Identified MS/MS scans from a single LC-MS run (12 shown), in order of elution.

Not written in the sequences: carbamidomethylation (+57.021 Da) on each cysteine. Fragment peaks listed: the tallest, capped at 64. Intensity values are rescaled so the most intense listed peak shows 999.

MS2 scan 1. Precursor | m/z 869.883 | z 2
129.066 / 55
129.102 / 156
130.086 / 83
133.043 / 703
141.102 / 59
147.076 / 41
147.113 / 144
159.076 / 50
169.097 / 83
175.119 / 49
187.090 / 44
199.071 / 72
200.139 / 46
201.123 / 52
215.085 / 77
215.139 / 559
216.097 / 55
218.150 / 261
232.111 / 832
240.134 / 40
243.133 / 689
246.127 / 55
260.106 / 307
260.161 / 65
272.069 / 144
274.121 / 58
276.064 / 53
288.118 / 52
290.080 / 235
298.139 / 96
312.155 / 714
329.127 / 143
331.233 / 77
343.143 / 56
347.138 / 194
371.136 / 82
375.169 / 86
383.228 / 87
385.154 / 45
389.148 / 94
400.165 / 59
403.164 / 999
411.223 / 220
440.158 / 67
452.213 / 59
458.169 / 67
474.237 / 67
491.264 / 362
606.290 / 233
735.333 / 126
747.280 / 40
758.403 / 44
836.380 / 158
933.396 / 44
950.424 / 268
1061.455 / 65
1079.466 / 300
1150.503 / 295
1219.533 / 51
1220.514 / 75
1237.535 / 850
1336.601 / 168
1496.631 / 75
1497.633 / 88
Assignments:
* 147.113 = y1 +K
* 218.150 = y2 +A
* 331.233 = y3 +I
* 491.264 = y4 +C
* 606.290 = y5 +D
* 735.333 = y6 +E
* 836.380 = y7 +T
* 950.424 = y8 +N
* 1079.466 = y9 +E
* 1150.503 = y10 +A
* 1237.535 = y11 +S
* 1336.601 = y12 +V
* 1496.631 = y13 +C
* 243.133 = b2 +IE
* 403.164 = b3 +C
* 129.102 = y1-18
* 130.086 = y1-17
* 200.139 = y2-18
* 201.123 = y2-17
* 474.237 = y4-17
* 933.396 = y8-17
* 1061.455 = y9-18
* 1219.533 = y11-18
* 1220.514 = y11-17
* 385.154 = b3-18
* 215.139 = a2
* 375.169 = a3
* 159.076 = int SA
* 216.097 = int NT
* 232.111 = int CV-28
* 246.127 = int CI-28
* 260.106 = int CV
* 272.069 = int EC-18
* 274.121 = int CI
* 276.064 = int DC
* 288.118 = int SAE
* 290.080 = int EC
* 329.127 = int CVS-18
* 347.138 = int CVS
* 371.136 = int ECV-18
* 389.148 = int ECV
* 133.043 = immonium C(cam)
* 1497.633 = y13 13C
Top hit: IECVSAENTEDCIAK
Match confidence: 0.99
Lower-ranked matches: none

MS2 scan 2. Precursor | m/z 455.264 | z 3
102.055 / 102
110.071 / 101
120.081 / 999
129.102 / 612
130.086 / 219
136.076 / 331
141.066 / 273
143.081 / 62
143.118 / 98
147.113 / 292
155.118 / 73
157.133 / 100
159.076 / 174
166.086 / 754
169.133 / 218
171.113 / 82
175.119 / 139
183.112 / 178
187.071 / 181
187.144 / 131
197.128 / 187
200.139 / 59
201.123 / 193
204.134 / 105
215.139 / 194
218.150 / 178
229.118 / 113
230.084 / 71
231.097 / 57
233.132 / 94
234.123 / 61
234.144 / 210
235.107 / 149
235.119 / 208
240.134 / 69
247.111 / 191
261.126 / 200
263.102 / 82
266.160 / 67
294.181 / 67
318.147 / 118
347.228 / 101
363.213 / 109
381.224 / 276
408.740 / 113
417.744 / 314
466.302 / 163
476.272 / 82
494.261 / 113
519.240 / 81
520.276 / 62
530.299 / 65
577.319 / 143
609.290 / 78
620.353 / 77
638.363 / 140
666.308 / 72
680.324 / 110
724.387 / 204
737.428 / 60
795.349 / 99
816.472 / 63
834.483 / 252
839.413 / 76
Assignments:
* 147.113 = y1 +K
* 381.224 = y3 +PH
* 638.363 = y5 +EK
* 737.428 = y6 +V
* 834.483 = y7 +P
* 417.744 = y7(2+)
* 247.111 = b2 +VM(ox)
* 530.299 = b5 +LGL
* 129.102 = y1-18
* 130.086 = y1-17
* 266.160 = y2-18
* 363.213 = y3-18
* 620.353 = y5-18
* 816.472 = y7-18
* 408.740 = y7-18(2+)
* 183.112 = b2-64
* 466.302 = b5-64
* 318.147 = int M(ox)LG
* 102.055 = immonium E
* 110.071 = immonium H
Top hit: VM(ox)LGLPVEKPHK
Match confidence: 0.99
Lower-ranked matches: none

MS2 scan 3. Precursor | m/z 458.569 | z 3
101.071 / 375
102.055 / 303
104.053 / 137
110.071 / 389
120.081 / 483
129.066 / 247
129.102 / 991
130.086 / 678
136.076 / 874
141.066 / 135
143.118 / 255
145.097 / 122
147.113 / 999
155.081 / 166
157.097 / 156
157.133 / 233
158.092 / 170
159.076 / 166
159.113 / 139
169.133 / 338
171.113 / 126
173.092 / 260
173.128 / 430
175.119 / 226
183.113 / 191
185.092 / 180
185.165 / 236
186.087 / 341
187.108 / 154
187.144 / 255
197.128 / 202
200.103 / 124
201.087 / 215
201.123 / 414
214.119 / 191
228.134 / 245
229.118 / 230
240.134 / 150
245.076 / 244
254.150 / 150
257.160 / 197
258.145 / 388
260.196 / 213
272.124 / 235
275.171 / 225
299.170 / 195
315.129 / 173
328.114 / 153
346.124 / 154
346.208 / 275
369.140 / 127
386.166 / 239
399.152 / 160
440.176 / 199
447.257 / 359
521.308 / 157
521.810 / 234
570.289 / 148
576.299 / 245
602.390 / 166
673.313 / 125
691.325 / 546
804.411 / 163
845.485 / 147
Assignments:
* 147.113 = y1 +K
* 275.171 = y2 +Q
* 346.208 = y3 +A
* 447.257 = y4 +T
* 576.299 = y5 +E
* 691.325 = y6 +D
* 804.411 = y7 +L
* 228.134 = b2 +IN
* 299.170 = b3 +A
* 570.289 = b6 +EAA
* 129.102 = y1-18
* 130.086 = y1-17
* 257.160 = y2-18
* 258.145 = y2-17
* 673.313 = y6-18
* 272.124 = int AEA
* 315.129 = int NAE
* 328.114 = int DET-18
* 346.124 = int DET
* 386.166 = int NAEA
* 101.071 = immonium Q
* 102.055 = immonium E
Top hit: INAEAALDETAQK
Match confidence: 0.99
Lower-ranked matches: none

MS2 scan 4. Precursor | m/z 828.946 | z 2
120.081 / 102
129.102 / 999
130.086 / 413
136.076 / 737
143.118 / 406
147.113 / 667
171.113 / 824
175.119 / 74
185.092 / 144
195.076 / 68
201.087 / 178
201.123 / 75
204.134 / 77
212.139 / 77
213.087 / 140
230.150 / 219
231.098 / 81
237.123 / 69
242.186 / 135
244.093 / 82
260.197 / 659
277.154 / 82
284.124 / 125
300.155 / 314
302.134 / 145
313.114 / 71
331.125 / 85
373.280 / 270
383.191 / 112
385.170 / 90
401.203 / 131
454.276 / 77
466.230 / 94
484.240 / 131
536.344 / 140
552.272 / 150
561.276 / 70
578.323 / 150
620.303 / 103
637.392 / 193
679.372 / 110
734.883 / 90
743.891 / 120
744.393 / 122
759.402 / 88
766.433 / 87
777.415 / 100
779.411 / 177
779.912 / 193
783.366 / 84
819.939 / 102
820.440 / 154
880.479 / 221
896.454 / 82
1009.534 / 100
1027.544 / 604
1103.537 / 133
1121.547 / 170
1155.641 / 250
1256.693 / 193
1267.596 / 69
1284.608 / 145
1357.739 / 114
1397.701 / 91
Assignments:
* 147.113 = y1 +K
* 260.197 = y2 +L
* 373.280 = y3 +L
* 536.344 = y4 +Y
* 637.392 = y5 +T
* 766.433 = y6 +E
* 880.479 = y7 +N
* 1027.544 = y8 +F
* 1155.641 = y9 +K
* 578.323 = y9(2+)
* 1256.693 = y10 +T
* 1357.739 = y11 +T
* 679.372 = y11(2+)
* 743.891 = y12(2+) +E
* 779.411 = y13(2+) +A
* 171.113 = b2 +VA
* 300.155 = b3 +E
* 401.203 = b4 +T
* 777.415 = b7 +TKF
* 1121.547 = b10 +NET
* 561.276 = b10(2+)
* 1284.608 = b11 +Y
* 1397.701 = b12 +L
* 129.102 = y1-18
* 130.086 = y1-17
* 242.186 = y2-18
* 1009.534 = y8-18
* 734.883 = y12-18(2+)
* 383.191 = b4-18
* 484.240 = b5-18
* 759.402 = b7-18
* 1103.537 = b10-18
* 552.272 = b10-18(2+)
* 143.118 = a2
* 819.939 = p-18(2+)
* 201.087 = int AE
* 212.139 = int TK-18
* 213.087 = int ET-18
* 230.150 = int TK
* 231.098 = int ET
* 244.093 = int NE
* 277.154 = int YL
* 284.124 = int AET-18
* 302.134 = int AET
* 120.081 = immonium F
* 136.076 = immonium Y
* 744.393 = y12(2+) 13C
* 779.912 = y13(2+) 13C
* 820.440 = p-18(2+) 13C
Top hit: VAETTKFNETYLLK
Match confidence: 0.99
Lower-ranked matches: none

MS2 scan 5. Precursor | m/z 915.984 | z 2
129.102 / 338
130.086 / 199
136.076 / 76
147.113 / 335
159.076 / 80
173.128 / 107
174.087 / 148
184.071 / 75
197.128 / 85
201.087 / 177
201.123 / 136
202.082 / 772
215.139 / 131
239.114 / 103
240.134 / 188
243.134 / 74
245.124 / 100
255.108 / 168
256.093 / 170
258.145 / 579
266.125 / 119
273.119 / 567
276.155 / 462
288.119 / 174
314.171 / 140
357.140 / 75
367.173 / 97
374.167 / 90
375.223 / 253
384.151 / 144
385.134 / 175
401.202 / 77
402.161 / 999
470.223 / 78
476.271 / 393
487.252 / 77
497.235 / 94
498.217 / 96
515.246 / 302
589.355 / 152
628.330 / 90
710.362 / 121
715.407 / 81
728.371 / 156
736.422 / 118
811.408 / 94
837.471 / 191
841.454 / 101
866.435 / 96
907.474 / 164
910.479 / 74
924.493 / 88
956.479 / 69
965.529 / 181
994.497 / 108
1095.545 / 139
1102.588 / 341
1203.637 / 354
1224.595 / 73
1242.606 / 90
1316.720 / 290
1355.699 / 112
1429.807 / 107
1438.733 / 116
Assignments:
* 147.113 = y1 +K
* 276.155 = y2 +E
* 375.223 = y3 +V
* 476.271 = y4 +T
* 589.355 = y5 +L
* 736.422 = y6 +F
* 837.471 = y7 +T
* 965.529 = y8 +Q
* 1102.588 = y9 +H
* 1203.637 = y10 +T
* 1316.720 = y11 +L
* 1429.807 = y12 +I
* 715.407 = y12(2+)
* 202.082 = b2 +NS
* 273.119 = b3 +A
* 402.161 = b4 +E
* 515.246 = b5 +I
* 628.330 = b6 +L
* 866.435 = b8 +TH
* 994.497 = b9 +Q
* 1095.545 = b10 +T
* 1242.606 = b11 +F
* 1355.699 = b12 +L
* 129.102 = y1-18
* 130.086 = y1-17
* 258.145 = y2-18
* 184.071 = b2-18
* 255.108 = b3-18
* 256.093 = b3-17
* 384.151 = b4-18
* 385.134 = b4-17
* 497.235 = b5-18
* 498.217 = b5-17
* 1224.595 = b11-18
* 1438.733 = b13-18
* 174.087 = a2
* 245.124 = a3
* 374.167 = a4
* 487.252 = a5
* 907.474 = p-17(2+)
* 159.076 = int SA
* 173.128 = int TV-28
* 197.128 = int LT-18
* 201.087 = int AE
* 201.123 = int TV
* 215.139 = int LT
* 239.114 = int TH
* 243.134 = int EI
* 266.125 = int HQ
* 288.119 = int SAE
* 314.171 = int AEI
* 367.173 = int THQ
* 401.202 = int SAEI
Top hit: NSAEILTHQTFLTVEK
Match confidence: 0.99
Lower-ranked matches: none

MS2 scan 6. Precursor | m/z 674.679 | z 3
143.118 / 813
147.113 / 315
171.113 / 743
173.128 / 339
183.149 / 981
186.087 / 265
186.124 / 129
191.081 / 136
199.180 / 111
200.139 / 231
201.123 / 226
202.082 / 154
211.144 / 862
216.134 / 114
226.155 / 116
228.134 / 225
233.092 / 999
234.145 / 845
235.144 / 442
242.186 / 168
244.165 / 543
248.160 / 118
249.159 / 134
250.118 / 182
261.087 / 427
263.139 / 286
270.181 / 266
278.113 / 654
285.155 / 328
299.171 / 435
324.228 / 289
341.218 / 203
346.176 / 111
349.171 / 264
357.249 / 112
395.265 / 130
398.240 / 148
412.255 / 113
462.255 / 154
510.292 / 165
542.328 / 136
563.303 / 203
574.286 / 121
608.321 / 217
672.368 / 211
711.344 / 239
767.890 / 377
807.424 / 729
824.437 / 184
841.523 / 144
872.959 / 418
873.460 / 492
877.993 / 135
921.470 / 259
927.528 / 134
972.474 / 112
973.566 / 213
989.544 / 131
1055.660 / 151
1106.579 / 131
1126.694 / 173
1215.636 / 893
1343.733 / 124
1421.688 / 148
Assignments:
* 147.113 = y1 +K
* 234.145 = y2 +S
* 349.171 = y3 +D
* 462.255 = y4 +L
* 563.303 = y5 +T
* 807.424 = y7 +PF
* 921.470 = y8 +N
* 1106.579 = y10 +GK
* 1421.688 = y13 +ADE
* 711.344 = y13(2+)
* 767.890 = y14(2+) +L
* 824.437 = y15(2+) +L
* 872.959 = y16(2+) +P
* 278.113 = b2 +YN
* 672.368 = b6
* 216.134 = y2-18
* 261.087 = b2-17
* 250.118 = a2
* 324.228 = int PLL
* 346.176 = int PFT
* 395.265 = int PLLA
* 510.292 = int PLLAD
* 574.286 = int PFTLD
* 873.460 = y16(2+) 13C
Top hit: YNPLLADEGKNPFTLDSK
Match confidence: 0.99
Lower-ranked matches: none
Likely co-fragmented peptide: AVVANLLKPEGLNYGQLPK (3+), giving b2 171.113, y2 244.165, b3 270.181, b4 341.218, y3 357.249, y5 542.328, y9 989.544, y11 1215.636, y12 1343.733

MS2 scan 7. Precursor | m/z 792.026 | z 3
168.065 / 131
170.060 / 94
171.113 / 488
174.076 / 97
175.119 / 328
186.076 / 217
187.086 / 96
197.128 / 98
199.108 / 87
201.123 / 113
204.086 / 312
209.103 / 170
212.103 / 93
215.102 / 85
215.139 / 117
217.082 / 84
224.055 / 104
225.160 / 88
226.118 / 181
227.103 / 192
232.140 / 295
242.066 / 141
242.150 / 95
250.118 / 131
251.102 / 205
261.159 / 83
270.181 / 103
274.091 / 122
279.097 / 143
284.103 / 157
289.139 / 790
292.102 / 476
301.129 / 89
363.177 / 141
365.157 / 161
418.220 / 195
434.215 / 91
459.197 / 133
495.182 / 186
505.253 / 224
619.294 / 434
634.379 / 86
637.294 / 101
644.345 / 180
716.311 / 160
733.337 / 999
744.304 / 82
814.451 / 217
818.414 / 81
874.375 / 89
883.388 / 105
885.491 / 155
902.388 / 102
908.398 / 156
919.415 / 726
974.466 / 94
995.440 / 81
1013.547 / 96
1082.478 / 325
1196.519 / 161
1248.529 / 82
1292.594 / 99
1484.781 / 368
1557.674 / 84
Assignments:
* 175.119 = y1 +R
* 232.140 = y2 +G
* 418.220 = y3 +W
* 505.253 = y4 +S
* 619.294 = y5 +N
* 733.337 = y6 +N
* 919.415 = y7 +W
* 1082.478 = y8 +Y
* 1196.519 = y9 +N
* 995.440 = y16(2+)
* 171.113 = b2 +GI
* 270.181 = b3 +V
* 818.414 = b8
* 1292.594 = b12
* 716.311 = y6-17
* 902.388 = y7-17
* 874.375 = y14-17(2+)
* 974.466 = b10-18
* 209.103 = int HA
* 215.102 = int VD
* 226.118 = int PQ
* 301.129 = int WN
* 363.177 = int PQH
* 434.215 = int PQHA
Top hit: GIVDPQHASSWNYWNNSWGR
Match confidence: 0.90
Lower-ranked matches: none

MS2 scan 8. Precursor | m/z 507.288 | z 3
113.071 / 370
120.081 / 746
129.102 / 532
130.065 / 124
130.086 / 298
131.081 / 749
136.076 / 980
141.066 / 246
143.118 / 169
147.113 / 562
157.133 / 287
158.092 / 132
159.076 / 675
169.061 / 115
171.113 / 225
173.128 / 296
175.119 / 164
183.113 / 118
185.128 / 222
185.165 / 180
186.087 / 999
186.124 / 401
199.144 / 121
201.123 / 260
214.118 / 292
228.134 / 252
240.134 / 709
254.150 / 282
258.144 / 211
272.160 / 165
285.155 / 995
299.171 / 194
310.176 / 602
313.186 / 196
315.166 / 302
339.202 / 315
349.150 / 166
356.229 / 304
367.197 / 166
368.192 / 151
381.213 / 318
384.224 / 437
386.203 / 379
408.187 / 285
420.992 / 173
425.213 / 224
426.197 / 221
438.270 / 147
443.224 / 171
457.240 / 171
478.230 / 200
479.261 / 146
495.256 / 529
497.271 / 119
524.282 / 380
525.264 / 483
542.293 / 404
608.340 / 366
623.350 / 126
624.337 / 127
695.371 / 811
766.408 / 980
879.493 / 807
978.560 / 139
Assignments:
* 147.113 = y1 +K
* 310.176 = y2 +Y
* 381.213 = y3 +A
* 495.256 = y4 +N
* 608.340 = y5 +L
* 695.371 = y6 +S
* 766.408 = y7 +A
* 879.493 = y8 +L
* 978.560 = y9 +V
* 159.076 = b2 +GT
* 258.144 = b3 +V
* 443.224 = b5 +AN
* 542.293 = b6 +V
* 129.102 = y1-18
* 130.086 = y1-17
* 478.230 = y4-17
* 141.066 = b2-18
* 240.134 = b3-18
* 425.213 = b5-18
* 426.197 = b5-17
* 524.282 = b6-18
* 525.264 = b6-17
* 623.350 = b7-18
* 624.337 = b7-17
* 131.081 = a2
* 143.118 = int VA-28
* 157.133 = int LA-28
* 158.092 = int AN-28
* 171.113 = int VA
* 173.128 = int TV-28
* 183.113 = int TV-18
* 185.128 = int LA
* 186.087 = int AN
* 186.124 = int NV-28
* 199.144 = int VV
* 201.123 = int TV
* 214.118 = int NV
* 228.134 = int LN
* 254.150 = int TVA-18
* 272.160 = int TVA
* 285.155 = int VAN
* 299.171 = int LNA
* 313.186 = int NVV
* 315.166 = int SLN
* 349.150 = int NAY
* 384.224 = int VANV
* 386.203 = int TVAN
* 136.076 = immonium Y
Top hit: GTVANVVLASLNAYK
Match confidence: 0.99
Lower-ranked matches: none

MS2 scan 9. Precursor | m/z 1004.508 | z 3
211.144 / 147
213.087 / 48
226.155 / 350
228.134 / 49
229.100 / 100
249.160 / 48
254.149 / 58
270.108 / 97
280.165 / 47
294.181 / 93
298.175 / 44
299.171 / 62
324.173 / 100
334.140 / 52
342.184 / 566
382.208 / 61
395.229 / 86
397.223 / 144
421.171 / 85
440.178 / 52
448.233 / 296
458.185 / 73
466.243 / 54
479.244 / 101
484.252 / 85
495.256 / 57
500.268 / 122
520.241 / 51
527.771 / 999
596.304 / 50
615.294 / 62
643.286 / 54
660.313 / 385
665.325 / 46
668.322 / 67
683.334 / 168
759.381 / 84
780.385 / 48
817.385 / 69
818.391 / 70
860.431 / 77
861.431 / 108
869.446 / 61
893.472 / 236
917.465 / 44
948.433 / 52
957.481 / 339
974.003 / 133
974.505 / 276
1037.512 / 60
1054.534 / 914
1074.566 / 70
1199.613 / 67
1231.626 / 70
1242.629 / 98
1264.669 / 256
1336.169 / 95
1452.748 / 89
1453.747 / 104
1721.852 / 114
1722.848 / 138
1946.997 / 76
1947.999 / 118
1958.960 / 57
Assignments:
* 448.233 = y3 +CLR
* 660.313 = y5 +PD
* 759.381 = y6 +V
* 860.431 = y7 +T
* 957.481 = y8 +P
* 479.244 = y8(2+)
* 1054.534 = y9 +P
* 527.771 = y9(2+)
* 1264.669 = y11 +PL
* 1452.748 = y13 +TS
* 1721.852 = y16 +PGD
* 861.431 = y16(2+)
* 1946.997 = y18 +PK
* 974.003 = y18(2+)
* 1242.629 = y23(2+)
* 229.100 = b2 +MP
* 342.184 = b3 +L
* 615.294 = b5 +WS
* 780.385 = b14(2+)
* 643.286 = y5-17
* 1037.512 = y9-17
* 324.173 = b3-18
* 948.433 = b8-18
* 211.144 = int PL
* 213.087 = int PD
* 226.155 = int PK
* 270.108 = int PGD
* 280.165 = int TVP-18
* 298.175 = int TVP
* 395.229 = int SPLP
* 397.223 = int PLW
* 458.185 = int PGDTS
* 484.252 = int PLWS
* 495.256 = int PKPGD
* 596.304 = int PKPGDT
* 974.505 = y18(2+) 13C
* 1453.747 = y13 13C
* 1722.848 = y16 13C
* 1947.999 = y18 13C
Top hit: MPLWSSYTVPKPGDTSPLPPTVPDCLR
Match confidence: 0.99
Lower-ranked matches: none

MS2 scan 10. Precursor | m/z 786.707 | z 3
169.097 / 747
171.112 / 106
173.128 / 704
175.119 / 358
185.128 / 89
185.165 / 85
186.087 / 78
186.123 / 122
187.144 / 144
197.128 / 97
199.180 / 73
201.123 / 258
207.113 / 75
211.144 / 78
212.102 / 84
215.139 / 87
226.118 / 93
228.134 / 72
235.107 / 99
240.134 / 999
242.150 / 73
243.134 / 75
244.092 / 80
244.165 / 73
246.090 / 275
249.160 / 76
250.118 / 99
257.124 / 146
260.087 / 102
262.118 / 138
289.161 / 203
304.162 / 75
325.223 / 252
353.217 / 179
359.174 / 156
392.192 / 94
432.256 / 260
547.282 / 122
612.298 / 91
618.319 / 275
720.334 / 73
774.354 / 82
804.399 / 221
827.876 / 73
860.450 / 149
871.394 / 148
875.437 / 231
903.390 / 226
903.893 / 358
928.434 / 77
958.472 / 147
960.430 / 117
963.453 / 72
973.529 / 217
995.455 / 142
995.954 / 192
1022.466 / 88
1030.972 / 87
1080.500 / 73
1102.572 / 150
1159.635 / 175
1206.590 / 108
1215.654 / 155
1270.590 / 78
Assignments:
* 175.119 = y1 +R
* 304.162 = y2 +E
* 432.256 = y3 +K
* 547.282 = y4 +D
* 618.319 = y5 +A
* 804.399 = y6 +W
* 875.437 = y7 +A
* 1022.466 = y8 +M(ox)
* 1270.590 = y10 +TF
* 903.390 = y15(2+)
* 995.455 = y17(2+) +AI
* 1030.972 = y18(2+) +A
* 201.123 = b2 +TV
* 958.472 = y8-64
* 1206.590 = y10-64
* 871.394 = y15-64(2+)
* 963.453 = y17-64(2+)
* 173.128 = a2
* 240.134 = int PAA
* 260.087 = int SGD
* 353.217 = int PAAI
* 903.893 = y15(2+) 13C
* 995.954 = y17(2+) 13C
Top hit: TVPAAISGDFETFM(ox)AWADKER
Match confidence: 0.99
Lower-ranked matches: none

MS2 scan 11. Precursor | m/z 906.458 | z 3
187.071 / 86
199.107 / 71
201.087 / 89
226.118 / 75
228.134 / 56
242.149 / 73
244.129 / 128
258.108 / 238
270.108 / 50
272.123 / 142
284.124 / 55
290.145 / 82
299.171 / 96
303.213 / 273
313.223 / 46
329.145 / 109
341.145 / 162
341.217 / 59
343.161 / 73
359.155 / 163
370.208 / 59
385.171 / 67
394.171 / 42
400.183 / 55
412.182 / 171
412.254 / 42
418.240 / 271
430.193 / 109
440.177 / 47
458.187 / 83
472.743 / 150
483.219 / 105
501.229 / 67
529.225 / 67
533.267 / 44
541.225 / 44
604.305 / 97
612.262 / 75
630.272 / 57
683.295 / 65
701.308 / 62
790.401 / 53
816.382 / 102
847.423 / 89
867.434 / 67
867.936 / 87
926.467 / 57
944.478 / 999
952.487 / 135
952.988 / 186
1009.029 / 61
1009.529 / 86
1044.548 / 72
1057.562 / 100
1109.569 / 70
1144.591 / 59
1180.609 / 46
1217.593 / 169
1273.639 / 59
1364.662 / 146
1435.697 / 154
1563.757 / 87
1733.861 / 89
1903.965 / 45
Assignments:
* 303.213 = y2 +RK
* 418.240 = y3 +D
* 533.267 = y4 +D
* 604.305 = y5 +A
* 790.401 = y7 +SV
* 847.423 = y8 +G
* 944.478 = y9 +P
* 472.743 = y9(2+)
* 1057.562 = y10 +I
* 1217.593 = y11 +C
* 1364.662 = y12 +F
* 1435.697 = y13 +A
* 1563.757 = y14 +Q
* 1733.861 = y16 +GL
* 867.434 = y16(2+)
* 1903.965 = y18 +GI
* 952.487 = y18(2+)
* 1009.029 = y19(2+) +I
* 1044.548 = y20(2+) +A
* 1144.591 = y22(2+) +AE
* 244.129 = b3 +TAA
* 359.155 = b4 +D
* 430.193 = b5 +A
* 501.229 = b6 +A
* 630.272 = b7 +E
* 701.308 = b8 +A
* 926.467 = y9-18
* 226.118 = b3-18
* 341.145 = b4-18
* 412.182 = b5-18
* 483.219 = b6-18
* 612.262 = b7-18
* 683.295 = b8-18
* 187.071 = int AD
* 201.087 = int AE
* 228.134 = int GIG
* 242.149 = int LQ
* 258.108 = int AAD
* 272.123 = int AAE
* 299.171 = int GLQ
* 329.145 = int AADA
* 341.217 = int IGIG
* 343.161 = int AAEA
* 370.208 = int GLQA
* 412.254 = int IGLQ
* 867.936 = y16(2+) 13C
* 952.988 = y18(2+) 13C
* 1009.529 = y19(2+) 13C
Top hit: TAADAAEAIGIGLQAFCIPGSVADDRK
Match confidence: 0.99
Lower-ranked matches: none

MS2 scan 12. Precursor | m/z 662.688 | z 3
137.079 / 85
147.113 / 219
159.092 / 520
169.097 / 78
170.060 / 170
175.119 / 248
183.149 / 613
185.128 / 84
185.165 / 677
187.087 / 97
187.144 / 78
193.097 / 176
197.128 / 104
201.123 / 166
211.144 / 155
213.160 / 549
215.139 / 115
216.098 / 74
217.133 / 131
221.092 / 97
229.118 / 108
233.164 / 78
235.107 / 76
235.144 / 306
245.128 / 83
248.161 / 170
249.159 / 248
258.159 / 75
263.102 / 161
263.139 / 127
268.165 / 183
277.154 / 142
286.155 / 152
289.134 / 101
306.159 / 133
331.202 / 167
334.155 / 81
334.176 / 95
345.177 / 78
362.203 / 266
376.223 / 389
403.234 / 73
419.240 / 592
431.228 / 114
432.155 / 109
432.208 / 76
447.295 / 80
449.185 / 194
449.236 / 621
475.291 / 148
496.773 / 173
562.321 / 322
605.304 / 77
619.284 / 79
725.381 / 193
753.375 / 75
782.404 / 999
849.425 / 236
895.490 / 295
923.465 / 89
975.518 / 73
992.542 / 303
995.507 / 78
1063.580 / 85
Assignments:
* 147.113 = y1 +K
* 248.161 = y2 +T
* 362.203 = y3 +N
* 449.236 = y4 +S
* 562.321 = y5 +I
* 725.381 = y6 +Y
* 782.404 = y7 +G
* 895.490 = y8 +I
* 992.542 = y9 +P
* 496.773 = y9(2+)
* 1063.580 = y10 +A
* 213.160 = b2 +VL
* 376.223 = b3 +Y
* 475.291 = b4 +V
* 923.465 = b7 +WFD
* 345.177 = y3-17
* 431.228 = y4-18
* 432.208 = y4-17
* 975.518 = y9-17
* 185.165 = a2
* 447.295 = a4
* 169.097 = int AP
* 183.149 = int PI-28
* 193.097 = int GY-28
* 201.123 = int IS
* 211.144 = int PI
* 216.098 = int NT
* 221.092 = int GY
* 235.107 = int FD-28
* 235.144 = int YV-28
* 249.159 = int LY-28
* 258.159 = int VW-28
* 263.102 = int FD
* 263.139 = int YV
* 268.165 = int PIG
* 277.154 = int LY
* 286.155 = int VW
* 306.159 = int WF-28
* 334.155 = int WF
* 334.176 = int IGY
* 449.185 = int WFD
* 159.092 = immonium W
Top hit: VLYVWFDAPIGYISNTK
Match confidence: 0.99
Lower-ranked matches: none

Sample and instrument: The protease used was trypsin. How were the spectra acquired? On Q Exactive, using HCD.